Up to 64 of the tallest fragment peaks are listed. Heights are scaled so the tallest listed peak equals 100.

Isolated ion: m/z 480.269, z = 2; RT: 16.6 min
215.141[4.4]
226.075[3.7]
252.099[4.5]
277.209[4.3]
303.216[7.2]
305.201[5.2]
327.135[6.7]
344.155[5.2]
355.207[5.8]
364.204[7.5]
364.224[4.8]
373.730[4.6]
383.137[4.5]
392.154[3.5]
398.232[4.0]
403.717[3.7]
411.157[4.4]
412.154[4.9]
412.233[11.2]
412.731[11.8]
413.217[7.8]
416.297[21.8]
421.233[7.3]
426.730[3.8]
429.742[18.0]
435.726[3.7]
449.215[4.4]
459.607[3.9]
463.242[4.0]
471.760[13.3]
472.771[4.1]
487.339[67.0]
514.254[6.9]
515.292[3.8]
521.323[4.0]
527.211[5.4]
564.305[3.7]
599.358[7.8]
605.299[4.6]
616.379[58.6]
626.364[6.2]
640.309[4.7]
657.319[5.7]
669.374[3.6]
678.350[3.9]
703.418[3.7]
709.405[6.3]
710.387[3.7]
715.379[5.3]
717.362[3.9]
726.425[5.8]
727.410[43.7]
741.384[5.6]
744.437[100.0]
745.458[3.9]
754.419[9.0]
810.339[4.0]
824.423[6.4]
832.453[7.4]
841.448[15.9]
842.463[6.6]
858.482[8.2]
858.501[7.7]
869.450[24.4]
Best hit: TNQEALKR
How sure: very strong, 99%
Mods: none; Chemical formula: C39H70N14O14; Cleavages seen: 6 of 7; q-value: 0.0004; Protein: V-type proton ATPase 116 kDa subunit a 1 (ATP6V0A1, Q93050); Location: 113-120; Organism: Homo sapiens; Observed mass: 958.523 Da; Peptide ends: one end was not made by the enzyme
Peaks accounted for: y2 = 303.216; y3 = 416.297; y4 = 487.339; y5 = 616.379; y6 = 744.437; y7 = 858.482; y7^2 = 429.742; b3 = 344.155; b6 = 657.319; y5-17 = 599.358; y6-18 = 726.425; y6-17 = 727.410; y6-17^2 = 364.204; y7-17 = 841.448; y7-17^2 = 421.233; b3-17 = 327.135; b5-17 = 527.211; prec-17^2 = 471.760

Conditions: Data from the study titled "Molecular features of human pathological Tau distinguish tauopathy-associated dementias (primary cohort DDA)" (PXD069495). Material from Homo sapiens was analysed. Experimental condition: material: cerebral cortex; clinical group: chronic traumatic encephalopathy; extract: sarkosyl-insoluble fraction. Proteolysis was carried out with trypsin. Note that the instrument was timsTOF Pro.